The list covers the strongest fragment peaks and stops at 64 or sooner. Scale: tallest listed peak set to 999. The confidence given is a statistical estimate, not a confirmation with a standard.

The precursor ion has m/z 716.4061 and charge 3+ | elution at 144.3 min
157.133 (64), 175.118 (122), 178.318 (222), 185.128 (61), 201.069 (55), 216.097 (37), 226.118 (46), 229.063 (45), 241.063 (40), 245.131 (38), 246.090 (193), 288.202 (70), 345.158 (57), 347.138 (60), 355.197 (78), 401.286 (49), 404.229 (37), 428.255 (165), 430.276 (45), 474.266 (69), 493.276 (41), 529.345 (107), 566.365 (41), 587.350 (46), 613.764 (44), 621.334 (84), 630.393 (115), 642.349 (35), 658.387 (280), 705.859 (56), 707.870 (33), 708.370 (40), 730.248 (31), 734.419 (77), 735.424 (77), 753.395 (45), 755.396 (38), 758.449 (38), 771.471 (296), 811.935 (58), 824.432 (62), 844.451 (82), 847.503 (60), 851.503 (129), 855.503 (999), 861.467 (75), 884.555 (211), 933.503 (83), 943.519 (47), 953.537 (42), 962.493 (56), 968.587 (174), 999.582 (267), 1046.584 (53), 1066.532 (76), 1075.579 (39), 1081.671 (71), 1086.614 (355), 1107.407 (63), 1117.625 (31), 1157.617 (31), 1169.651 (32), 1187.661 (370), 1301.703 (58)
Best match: ALC[Carbamidomethyl]TPPLANQLLPQSIAALR (confident, 99%)
Chemical formula: C95H163N27O27S; Theoretical neutral mass: 2146.1932 Da; Intensity explained: 37%; Bonds covered: 13 of 19; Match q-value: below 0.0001; Observed mass: 2146.196 Da; Order not fixed by the main ion series: A1-L2, P5-L7, N9-Q10, S15-I16
Matched peaks:
- 175.118: y1
- 288.202: y2
- 430.276: y4
- 630.393: y6
- 758.449: y7
- 855.503: y8
- 428.255: y8(2+)
- 968.587: y9
- 1081.671: y10
- 851.503: y16(2+)
- 185.128: b2
- 345.158: b3
- 753.395: b7
- 824.432: b8
- 1066.532: b10
- 157.133: a2
- 493.276: internal PPLAN
- 621.334: internal PPLANQ
Probable second peptide in the scan: MNTSDLLEQLLR/2 at m/z 716.88, with b2 246.090, b3 347.138, y3 401.286, y4 529.345, y5 658.387, y6 771.471, y7 884.555, y8 999.582, y9 1086.614, y10 1187.661, y11 1301.703

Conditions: Sample conditions: organism: Homo sapiens; method: Orbitrap Fusion Lumos, trypsin digest, EThcD. Proteins were proteolysed with trypsin. Precursors were fragmented using HCD.